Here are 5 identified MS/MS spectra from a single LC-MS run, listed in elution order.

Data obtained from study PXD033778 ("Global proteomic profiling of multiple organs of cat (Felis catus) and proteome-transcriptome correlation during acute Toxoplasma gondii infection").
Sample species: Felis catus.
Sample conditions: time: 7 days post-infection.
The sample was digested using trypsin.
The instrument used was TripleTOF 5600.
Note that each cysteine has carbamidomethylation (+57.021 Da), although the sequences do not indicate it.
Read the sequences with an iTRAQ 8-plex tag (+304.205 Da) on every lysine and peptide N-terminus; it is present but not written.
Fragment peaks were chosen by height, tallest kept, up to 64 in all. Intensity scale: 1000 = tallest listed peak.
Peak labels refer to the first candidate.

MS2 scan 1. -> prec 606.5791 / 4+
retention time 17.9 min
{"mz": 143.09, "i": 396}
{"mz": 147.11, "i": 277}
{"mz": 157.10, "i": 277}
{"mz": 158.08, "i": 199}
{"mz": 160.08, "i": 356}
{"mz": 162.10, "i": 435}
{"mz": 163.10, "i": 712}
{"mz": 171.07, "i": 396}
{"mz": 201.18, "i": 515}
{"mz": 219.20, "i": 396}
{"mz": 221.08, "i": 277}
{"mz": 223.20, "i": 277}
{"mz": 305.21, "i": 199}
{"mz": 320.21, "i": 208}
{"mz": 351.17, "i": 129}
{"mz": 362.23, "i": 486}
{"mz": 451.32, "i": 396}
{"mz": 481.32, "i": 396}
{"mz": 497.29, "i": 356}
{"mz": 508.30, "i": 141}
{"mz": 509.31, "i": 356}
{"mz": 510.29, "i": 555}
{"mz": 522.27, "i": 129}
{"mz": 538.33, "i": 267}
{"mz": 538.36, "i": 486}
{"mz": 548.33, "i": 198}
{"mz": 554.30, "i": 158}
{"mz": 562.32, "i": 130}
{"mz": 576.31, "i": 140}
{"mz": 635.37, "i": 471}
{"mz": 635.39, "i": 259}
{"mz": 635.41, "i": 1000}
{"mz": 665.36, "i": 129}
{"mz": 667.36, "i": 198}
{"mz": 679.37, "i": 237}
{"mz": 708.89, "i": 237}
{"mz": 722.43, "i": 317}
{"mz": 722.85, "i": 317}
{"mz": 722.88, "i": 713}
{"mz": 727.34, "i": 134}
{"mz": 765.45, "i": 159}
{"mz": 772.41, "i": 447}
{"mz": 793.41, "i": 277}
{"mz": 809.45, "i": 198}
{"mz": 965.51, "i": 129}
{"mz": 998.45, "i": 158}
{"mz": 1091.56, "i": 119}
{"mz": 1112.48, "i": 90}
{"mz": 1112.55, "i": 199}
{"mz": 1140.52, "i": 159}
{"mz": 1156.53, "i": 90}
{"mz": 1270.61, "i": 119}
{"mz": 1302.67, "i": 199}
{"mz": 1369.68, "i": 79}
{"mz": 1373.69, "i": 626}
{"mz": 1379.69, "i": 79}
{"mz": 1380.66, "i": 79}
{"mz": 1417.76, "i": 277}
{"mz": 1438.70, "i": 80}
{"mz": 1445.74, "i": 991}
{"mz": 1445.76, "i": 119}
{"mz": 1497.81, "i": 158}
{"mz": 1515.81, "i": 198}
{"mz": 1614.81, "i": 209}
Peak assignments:
* 305.21 = tag ion
* 362.23 = b1
* 451.32 = y1
* 510.29 = b7^2
* 538.36 = y2
* 562.32 = b3
* 635.41 = y3
* 722.43 = y4
* 722.88 = b12^2
* 772.41 = b13^2
* 809.45 = y5
* 1302.67 = b10
* 1373.69 = b11
* 1614.81 = b14
Best match: GEATAERPGEAAVASSPSK
How sure: confident
Lower-ranked matches: none

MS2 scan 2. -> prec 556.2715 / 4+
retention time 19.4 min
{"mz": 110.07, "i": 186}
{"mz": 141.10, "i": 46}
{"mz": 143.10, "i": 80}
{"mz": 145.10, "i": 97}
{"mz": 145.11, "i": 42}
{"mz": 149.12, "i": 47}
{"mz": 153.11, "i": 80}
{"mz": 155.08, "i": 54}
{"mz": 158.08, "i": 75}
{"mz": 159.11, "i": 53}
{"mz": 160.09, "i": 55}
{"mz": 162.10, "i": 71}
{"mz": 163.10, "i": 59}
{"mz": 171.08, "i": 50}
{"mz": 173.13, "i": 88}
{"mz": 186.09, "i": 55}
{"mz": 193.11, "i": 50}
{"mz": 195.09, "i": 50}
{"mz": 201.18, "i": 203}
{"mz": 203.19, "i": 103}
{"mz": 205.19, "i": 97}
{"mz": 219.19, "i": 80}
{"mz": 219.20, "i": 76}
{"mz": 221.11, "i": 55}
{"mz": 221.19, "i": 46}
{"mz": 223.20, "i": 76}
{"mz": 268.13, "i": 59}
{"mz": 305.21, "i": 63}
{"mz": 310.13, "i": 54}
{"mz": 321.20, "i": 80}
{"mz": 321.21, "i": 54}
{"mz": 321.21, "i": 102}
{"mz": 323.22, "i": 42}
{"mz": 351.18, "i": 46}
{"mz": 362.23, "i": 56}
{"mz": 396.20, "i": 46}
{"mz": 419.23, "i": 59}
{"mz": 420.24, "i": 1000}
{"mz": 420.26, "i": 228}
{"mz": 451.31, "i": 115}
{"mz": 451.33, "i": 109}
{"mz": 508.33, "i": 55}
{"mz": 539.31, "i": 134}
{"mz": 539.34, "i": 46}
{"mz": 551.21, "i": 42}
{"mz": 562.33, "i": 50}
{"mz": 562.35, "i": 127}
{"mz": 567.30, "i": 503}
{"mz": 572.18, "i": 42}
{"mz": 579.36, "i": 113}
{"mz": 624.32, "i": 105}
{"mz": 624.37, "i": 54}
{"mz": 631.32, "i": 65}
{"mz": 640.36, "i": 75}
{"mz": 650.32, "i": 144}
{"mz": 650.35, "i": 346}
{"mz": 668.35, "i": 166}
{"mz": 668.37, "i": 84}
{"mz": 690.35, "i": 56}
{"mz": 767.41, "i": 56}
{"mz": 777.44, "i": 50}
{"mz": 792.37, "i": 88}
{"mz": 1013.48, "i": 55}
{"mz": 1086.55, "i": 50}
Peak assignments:
* 110.07 = Imm-H
* 195.09 = internal-HG
* 305.21 = tag ion
* 420.24 = b1
* 451.31 = y1
* 539.31 = a2
* 562.35 = y2-NH3
* 567.30 = b2
* 579.36 = y2
* 640.36 = a3
* 650.35 = b3-H2O
* 668.35 = b3
* 767.41 = b4
* 1013.48 = y6
Best match: DFTVSAM[+15.9949]HGDM[+15.9949]DQK
How sure: fairly confident
Lower-ranked matches: none

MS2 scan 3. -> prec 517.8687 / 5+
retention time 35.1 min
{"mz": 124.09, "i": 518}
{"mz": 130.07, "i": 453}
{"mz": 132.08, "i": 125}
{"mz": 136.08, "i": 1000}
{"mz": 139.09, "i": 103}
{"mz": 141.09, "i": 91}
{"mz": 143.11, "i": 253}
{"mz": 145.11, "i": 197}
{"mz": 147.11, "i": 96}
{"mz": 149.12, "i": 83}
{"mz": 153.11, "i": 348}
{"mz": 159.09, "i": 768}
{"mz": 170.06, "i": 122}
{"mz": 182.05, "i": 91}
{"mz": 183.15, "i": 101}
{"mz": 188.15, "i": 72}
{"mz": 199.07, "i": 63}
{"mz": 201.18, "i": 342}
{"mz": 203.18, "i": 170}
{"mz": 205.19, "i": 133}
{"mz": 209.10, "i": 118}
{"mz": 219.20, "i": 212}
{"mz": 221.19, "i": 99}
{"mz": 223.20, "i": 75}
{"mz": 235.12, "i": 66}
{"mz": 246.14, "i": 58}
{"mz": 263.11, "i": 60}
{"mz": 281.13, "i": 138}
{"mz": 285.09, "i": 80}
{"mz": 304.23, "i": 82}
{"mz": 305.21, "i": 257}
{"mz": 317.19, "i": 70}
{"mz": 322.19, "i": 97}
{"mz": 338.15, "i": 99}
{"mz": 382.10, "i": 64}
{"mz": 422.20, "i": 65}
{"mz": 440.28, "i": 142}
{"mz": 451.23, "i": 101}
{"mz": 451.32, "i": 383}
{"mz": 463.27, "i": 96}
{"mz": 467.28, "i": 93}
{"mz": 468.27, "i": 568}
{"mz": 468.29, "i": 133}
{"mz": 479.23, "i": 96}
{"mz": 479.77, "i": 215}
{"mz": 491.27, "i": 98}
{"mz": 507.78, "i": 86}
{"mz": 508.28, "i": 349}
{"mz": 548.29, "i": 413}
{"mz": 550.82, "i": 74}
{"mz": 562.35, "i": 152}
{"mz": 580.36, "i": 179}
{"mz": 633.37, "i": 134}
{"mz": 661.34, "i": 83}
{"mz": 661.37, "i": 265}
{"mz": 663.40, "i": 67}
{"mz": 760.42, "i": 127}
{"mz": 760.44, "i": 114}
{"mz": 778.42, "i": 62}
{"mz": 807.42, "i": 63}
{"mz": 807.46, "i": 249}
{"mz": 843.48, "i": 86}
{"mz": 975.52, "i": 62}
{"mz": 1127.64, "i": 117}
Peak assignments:
* 136.08 = Imm-Y
* 159.09 = Imm-W
* 305.21 = tag ion
* 440.28 = a1
* 451.32 = y1
* 468.27 = b1
* 479.23 = y5^2
* 562.35 = y2-H2O
* 580.36 = y2
* 663.40 = y3-CH4SO
* 778.42 = y4-CH4SO
* 807.46 = b4
Best match: YPIEHGIITNWDDM[+15.9949]EK
How sure: fairly confident
Lower-ranked matches: none

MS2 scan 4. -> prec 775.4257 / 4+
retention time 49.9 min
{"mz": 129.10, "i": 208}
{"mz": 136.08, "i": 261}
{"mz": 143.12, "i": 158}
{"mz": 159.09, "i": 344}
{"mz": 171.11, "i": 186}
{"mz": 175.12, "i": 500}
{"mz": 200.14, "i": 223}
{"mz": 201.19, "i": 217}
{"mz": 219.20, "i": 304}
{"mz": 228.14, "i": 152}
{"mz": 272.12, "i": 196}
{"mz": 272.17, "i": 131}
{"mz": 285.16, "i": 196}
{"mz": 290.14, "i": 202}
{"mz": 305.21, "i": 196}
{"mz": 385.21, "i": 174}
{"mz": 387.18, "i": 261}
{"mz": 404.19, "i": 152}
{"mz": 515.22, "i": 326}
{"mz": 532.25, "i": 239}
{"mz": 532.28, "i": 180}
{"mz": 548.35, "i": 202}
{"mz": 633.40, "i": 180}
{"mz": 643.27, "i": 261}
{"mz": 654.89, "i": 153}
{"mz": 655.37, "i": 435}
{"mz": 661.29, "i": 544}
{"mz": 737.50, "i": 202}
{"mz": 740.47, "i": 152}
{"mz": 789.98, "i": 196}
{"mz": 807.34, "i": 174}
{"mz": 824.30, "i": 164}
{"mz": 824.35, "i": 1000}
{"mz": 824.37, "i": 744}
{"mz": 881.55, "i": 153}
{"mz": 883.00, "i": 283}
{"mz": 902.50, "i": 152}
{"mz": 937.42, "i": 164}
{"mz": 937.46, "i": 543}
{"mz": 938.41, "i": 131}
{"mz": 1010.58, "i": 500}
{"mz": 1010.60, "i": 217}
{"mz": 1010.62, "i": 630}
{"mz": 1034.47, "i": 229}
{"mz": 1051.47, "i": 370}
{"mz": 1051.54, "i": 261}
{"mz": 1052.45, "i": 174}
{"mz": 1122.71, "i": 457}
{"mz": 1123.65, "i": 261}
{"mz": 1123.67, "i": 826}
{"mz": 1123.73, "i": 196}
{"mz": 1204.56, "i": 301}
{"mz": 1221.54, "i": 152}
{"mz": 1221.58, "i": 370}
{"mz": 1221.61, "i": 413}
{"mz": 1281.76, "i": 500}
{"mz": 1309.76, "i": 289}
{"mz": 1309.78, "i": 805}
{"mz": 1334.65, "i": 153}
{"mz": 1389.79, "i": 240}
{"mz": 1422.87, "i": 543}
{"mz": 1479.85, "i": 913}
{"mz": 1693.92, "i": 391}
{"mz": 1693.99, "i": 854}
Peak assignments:
* 136.08 = Imm-Y
* 159.09 = Imm-W
* 175.12 = y1
* 272.12 = internal-GVD
* 285.16 = internal-GLN
* 290.14 = y2
* 305.21 = tag ion
* 385.21 = internal-LGVD
* 404.19 = y3
* 515.22 = y4-NH3
* 532.25 = y4
* 661.29 = y5
* 737.50 = b1
* 789.98 = b9^2
* 807.34 = y6-NH3
* 824.35 = y6
* 881.55 = b3
* 883.00 = b11^2
* 937.42 = y7
* 1010.62 = b4
* 1034.47 = y8-NH3
* 1051.47 = y8
* 1204.56 = y10-NH3
* 1221.58 = y10
* 1309.78 = b6
* 1334.65 = y11
* 1422.87 = b7
* 1479.85 = b8
* 1693.99 = b10
Best match: KGSELWLGVDALGLNIYEQNDR
How sure: confident
Lower-ranked matches: none

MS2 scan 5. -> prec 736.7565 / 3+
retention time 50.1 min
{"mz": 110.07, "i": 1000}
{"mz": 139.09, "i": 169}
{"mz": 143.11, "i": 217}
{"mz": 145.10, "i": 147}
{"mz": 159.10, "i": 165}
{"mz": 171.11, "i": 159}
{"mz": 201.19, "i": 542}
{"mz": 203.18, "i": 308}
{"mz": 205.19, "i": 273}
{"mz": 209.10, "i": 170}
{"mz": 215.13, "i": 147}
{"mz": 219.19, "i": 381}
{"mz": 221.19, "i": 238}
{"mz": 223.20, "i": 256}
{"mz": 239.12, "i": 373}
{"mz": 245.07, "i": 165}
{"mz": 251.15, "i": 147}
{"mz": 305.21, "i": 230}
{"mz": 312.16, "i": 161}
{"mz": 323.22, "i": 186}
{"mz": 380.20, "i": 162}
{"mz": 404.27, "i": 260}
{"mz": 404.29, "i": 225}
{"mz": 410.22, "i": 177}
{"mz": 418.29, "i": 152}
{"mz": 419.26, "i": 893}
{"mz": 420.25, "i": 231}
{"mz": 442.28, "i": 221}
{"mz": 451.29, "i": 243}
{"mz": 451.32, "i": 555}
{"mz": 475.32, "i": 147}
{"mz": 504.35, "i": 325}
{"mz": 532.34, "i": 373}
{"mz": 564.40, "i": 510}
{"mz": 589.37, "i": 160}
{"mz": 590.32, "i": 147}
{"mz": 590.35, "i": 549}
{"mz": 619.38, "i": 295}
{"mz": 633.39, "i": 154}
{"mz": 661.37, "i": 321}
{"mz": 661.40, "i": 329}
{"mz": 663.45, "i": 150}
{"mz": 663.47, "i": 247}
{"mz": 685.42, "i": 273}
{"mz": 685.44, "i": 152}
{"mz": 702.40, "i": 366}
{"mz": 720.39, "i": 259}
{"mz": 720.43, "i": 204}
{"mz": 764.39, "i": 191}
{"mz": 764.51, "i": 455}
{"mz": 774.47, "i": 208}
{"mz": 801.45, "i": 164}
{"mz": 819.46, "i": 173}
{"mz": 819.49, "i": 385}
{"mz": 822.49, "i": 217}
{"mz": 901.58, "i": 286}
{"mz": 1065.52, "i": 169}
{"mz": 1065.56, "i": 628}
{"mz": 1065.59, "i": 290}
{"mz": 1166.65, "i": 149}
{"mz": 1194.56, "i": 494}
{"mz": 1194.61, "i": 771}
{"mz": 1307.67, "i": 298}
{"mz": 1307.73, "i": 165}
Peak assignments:
* 110.07 = Imm-H
* 239.12 = internal-HT
* 251.15 = internal-IH
* 380.20 = internal-EIH
* 419.26 = b1
* 442.28 = y5-H2O^2
* 451.29 = y5^2
* 451.32 = y1
* 504.35 = a2
* 532.34 = b2
* 564.40 = y2
* 619.38 = b3
* 663.47 = y3
* 702.40 = b4-H2O
* 720.43 = b4
* 764.39 = b11-H2O^2
* 764.51 = y4
* 819.49 = b5
* 901.58 = y5
* 1065.56 = b7
* 1194.61 = b8
* 1307.67 = b9
Best match: NLSTVMDEIHTVLK
How sure: confident
Lower-ranked matches: none